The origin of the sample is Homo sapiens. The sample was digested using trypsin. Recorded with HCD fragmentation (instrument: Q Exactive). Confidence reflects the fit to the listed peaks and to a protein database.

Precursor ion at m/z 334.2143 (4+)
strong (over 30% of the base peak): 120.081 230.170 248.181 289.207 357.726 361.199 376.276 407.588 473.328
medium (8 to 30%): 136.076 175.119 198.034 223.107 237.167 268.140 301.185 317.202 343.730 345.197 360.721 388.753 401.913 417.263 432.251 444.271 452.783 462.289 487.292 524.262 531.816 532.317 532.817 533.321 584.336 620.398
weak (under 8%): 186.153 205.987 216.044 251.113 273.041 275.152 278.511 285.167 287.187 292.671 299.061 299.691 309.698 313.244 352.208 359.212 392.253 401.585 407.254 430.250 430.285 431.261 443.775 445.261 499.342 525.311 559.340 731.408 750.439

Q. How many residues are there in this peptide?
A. The peptide is 7 residues long.

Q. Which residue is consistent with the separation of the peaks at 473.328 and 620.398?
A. Spacing 147.070 -> phenylalanine (F), residue mass 147.068.

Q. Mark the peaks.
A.
| m/z | ion |
|---|---|
| 376.276 | y1 |
| 473.328 | y2 |
| 237.167 | y2^2+ |
| 620.398 | y3 |
| 388.753 | y4^2+ |
| 452.783 | y5^2+ |
| 430.285 | b2 |
| 357.726 | b4^2+ |
| 431.261 | b5^2+ |
| 444.271 | y5-NH3^2+ |
| 487.292 | y6-H2O^2+ |
| 120.081 | Imm-F |
| 230.170 | tag ion |

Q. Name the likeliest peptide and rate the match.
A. (+229.16)-LSQRFPK(+229.16) - 99%

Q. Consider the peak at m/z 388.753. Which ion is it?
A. m/z 388.753 is due to y4^2+, that is, the last 4 residues (RFPK), charge 2+.

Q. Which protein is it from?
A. Albumin (ALB, P02768), residues 243 to 249.